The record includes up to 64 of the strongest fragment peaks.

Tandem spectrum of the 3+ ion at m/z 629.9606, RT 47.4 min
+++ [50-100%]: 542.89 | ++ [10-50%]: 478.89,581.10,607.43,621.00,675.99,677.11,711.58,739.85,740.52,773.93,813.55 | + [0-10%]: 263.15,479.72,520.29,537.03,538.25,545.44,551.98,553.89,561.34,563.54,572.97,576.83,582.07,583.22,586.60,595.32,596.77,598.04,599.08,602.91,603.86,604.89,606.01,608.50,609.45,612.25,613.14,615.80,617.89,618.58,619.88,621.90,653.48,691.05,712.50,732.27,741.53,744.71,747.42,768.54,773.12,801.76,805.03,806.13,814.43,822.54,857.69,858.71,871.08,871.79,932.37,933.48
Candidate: FDFGAHQEFRDAYER
Estimated probability: 99%
PTMs: none
Elemental formula: C85H114N24O26
Calculated mass: 1886.8336 Da
Explained intensity: 53%
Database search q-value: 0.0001
Neutral mass: 1886.860 Da
Order not fixed by the main ion series: G4-H6, Q7-E8, F9-R15
Marked peaks:
b2: 263.15
y7++: 478.89
y4 or b5: 538.25
y13+++: 542.89
y14+++: 581.10
y9++: 607.43
y10++ or b11++: 675.99
y11++ or b12++: 711.58
y12++: 739.85
y13++: 813.55
y14++: 871.08
b8: 932.37
b8 iso1: 933.48

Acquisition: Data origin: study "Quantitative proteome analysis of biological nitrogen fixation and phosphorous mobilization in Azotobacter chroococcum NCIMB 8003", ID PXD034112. Sample details: organism: Azotobacter chroococcum; strain: NCIMB 8003; material: cells. Digest: trypsin. For these measurements the instrument was Orbitrap Fusion and fragmentation was done by CID. Fragment m/z values are accurate only to about 0.5.